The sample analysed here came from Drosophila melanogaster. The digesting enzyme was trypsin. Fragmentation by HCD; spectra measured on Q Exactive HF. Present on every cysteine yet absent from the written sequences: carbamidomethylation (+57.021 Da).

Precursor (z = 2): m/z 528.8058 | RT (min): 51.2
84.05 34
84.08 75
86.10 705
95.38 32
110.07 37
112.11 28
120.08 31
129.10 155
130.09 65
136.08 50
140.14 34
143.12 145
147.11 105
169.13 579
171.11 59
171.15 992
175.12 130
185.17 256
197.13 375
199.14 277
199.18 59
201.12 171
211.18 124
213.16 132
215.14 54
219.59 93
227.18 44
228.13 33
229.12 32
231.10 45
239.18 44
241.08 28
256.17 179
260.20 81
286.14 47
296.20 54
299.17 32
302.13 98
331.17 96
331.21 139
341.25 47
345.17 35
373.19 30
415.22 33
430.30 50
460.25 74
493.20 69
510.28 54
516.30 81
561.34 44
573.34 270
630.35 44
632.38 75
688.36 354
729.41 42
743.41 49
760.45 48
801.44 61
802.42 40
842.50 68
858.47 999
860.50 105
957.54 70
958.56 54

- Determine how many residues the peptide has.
  10 residues in total.

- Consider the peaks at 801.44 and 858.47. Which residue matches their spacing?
  A gap of 57.03 fits glycine (G), residue mass 57.02.

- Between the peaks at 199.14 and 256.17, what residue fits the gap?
  Observed difference: 57.03. Matching residue: glycine (G). Residue mass: 57.02.

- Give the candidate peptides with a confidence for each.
  * VVGIDLEGVR (confident)

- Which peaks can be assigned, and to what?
  175.12 is y1 | 331.21 is y3 | 460.25 is y4 | 573.34 is y5 | 688.36 is y6 | 801.44 is y7 | 858.47 is y8 | 957.54 is y9 | 199.14 is b2 | 256.17 is b3 | 171.15 is a2 | 143.12 is internal GI-CO | 171.11 is internal GI | 201.12 is internal ID-CO | 229.12 is internal ID | 286.14 is internal GID | 84.05 is immonium E-H2O | 86.10 is immonium L/I

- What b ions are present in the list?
  b2 and b3.

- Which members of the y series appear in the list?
  y1, y3, y4, y5, y6, y7, y8 and y9.